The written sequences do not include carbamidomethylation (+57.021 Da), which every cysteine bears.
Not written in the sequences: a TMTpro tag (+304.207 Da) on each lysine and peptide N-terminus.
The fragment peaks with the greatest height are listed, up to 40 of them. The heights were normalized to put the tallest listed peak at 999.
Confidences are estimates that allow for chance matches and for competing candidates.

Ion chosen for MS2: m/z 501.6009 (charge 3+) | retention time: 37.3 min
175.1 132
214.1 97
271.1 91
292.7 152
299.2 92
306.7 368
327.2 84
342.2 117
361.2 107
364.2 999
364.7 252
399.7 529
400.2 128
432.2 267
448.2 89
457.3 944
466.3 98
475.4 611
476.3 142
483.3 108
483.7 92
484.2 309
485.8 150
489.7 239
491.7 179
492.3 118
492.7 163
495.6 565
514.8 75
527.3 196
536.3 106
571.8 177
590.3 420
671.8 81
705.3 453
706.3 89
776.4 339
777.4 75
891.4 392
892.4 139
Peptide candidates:
* GLHDADSAAVSR	0.99
Mods: only the fixed ones | Molecular formula: C56[13C]7H104N18[15N]2O22 | Calculated monoisotopic mass: 1501.7810 Da | Precursor mass error: -0.1 ppm | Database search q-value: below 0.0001 | Source protein: ABC transporter ATP-binding protein (KY5_2386c, A0A291Q7J4) | Stretches of unproven order: G1-L2, S7-A8, V10-S11
Peak identities:
175.1 132 y1
214.1 97 unassigned
271.1 91 unassigned
292.7 152 unassigned
299.2 92 unassigned
306.7 368 b3++
327.2 84 unassigned
342.2 117 unassigned
361.2 107 y3
364.2 999 b4++
364.7 252 unassigned
399.7 529 b5++
400.2 128 unassigned
432.2 267 y4
448.2 89 b6-H2O++
457.3 944 b6++ or b2-H2O
466.3 98 unassigned
475.4 611 b2
476.3 142 b2 isotope
483.3 108 unassigned
483.7 92 unassigned
484.2 309 unassigned
485.8 150 unassigned
489.7 239 unassigned
491.7 179 b7-H2O++
492.3 118 unassigned
492.7 163 unassigned
495.6 565 precursor-H2O+++
514.8 75 y10++
527.3 196 b8-H2O++
536.3 106 b8++
571.8 177 unassigned
590.3 420 y6
671.8 81 unassigned
705.3 453 y7
706.3 89 y7 isotope
776.4 339 y8
777.4 75 y8 isotope
891.4 392 y9
892.4 139 y9 isotope

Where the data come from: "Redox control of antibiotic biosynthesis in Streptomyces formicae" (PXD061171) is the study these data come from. This one is from Streptomyces formicae. The sample: material: whole-cell biomass; medium: SFM agar; time: 5 days growth. Digestion: trypsin. Instrument: Orbitrap Eclipse (fragmentation by CID). Fragment masses are of low resolution, good to about 0.5 m/z.